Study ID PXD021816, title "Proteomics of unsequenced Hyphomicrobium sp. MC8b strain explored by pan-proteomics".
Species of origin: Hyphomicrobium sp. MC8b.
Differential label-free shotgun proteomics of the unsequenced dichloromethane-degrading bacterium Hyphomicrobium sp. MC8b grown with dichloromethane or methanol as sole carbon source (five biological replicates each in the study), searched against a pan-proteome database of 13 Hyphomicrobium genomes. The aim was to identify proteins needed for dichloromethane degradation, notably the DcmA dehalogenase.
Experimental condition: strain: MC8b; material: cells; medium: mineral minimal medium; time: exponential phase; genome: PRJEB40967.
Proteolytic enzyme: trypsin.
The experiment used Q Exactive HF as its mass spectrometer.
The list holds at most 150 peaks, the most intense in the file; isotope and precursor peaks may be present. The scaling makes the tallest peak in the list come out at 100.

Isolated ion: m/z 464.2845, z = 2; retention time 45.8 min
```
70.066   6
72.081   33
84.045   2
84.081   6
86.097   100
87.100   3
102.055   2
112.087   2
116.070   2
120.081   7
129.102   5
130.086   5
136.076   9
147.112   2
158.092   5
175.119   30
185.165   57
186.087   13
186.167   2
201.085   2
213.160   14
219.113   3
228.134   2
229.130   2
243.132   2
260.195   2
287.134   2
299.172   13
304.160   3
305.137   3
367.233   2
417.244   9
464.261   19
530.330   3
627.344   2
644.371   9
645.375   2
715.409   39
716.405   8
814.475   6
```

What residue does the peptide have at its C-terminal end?
Arginine [R].

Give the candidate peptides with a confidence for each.
LVANLIER (0.99)

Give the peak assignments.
{"72.081": "immonium V", "84.045": "immonium E-H2O", "86.097": "immonium L/I", "87.100": "immonium L/I 13C", "102.055": "immonium E", "112.087": "immonium R-NH3", "158.092": "y_1-NH3", "175.119": "y_1", "185.165": "a_2", "186.087": "int AN", "186.167": "a_2 13C", "213.160": "b_2", "228.134": "int NL", "243.132": "int IE", "287.134": "y_2-NH3", "299.172": "int ANL", "304.160": "y_2", "417.244": "y_3", "530.330": "y_4", "627.344": "y_5-NH3", "644.371": "y_5", "645.375": "y_5 13C", "715.409": "y_6", "814.475": "y_7"}

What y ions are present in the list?
y1, y2, y3, y4, y5, y6 and y7.

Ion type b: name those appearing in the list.
b2.

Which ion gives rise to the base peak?
The signal at m/z 86.097 is annotated immonium L/I: the immonium ion of leucine or isoleucine.

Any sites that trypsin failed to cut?
Zero missed sites.